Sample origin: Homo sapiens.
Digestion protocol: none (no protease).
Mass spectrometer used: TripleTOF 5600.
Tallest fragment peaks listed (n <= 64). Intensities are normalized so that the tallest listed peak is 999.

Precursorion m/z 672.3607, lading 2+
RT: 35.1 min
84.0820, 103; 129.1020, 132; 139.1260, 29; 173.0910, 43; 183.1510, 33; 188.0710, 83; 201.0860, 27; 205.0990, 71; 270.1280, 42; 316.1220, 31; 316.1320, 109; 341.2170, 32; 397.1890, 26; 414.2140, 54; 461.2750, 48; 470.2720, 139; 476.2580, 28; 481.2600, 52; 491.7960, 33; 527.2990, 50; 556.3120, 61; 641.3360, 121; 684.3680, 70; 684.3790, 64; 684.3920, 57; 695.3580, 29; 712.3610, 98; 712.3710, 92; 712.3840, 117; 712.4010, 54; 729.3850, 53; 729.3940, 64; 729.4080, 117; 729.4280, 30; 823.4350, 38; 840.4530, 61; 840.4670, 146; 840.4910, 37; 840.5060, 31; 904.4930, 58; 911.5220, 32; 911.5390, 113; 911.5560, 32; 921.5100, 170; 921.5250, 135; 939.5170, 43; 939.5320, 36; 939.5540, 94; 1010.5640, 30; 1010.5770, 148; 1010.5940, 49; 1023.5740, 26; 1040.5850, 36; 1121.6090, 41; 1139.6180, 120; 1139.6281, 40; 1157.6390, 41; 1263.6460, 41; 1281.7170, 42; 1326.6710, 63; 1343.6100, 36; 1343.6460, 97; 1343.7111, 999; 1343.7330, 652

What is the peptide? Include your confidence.
REQINAKVAEW (confident)

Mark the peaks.
immonium K-NH3 = 84.08, y1 = 205.10, y2-H2O = 316.13, b3-NH3 = 397.19, b3 = 414.21, b8-H2O^2+ = 461.28, b8^2+ = 470.27, b4 = 527.30, b5 = 641.34, a6 = 684.38, b6-NH3 = 695.36, b6 = 712.37, b7-NH3 = 823.44, b7 = 840.47, a8 = 911.54, b8-H2O = 921.53, b8 = 939.53, b9 = 1010.58, b10-H2O = 1121.61, b10 = 1139.62, parent = 1343.71

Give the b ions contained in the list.
b3, b4, b5, b6, b7, b8, b9 and b10.

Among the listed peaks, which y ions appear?
y1.

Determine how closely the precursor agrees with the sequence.
That is an error of +5.6 ppm, since the calculated m/z is 672.3570.

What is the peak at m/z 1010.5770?
You are looking at b9 at m/z 1010.5770, which corresponds to the first 9 residues (REQINAKVA), charge 1+.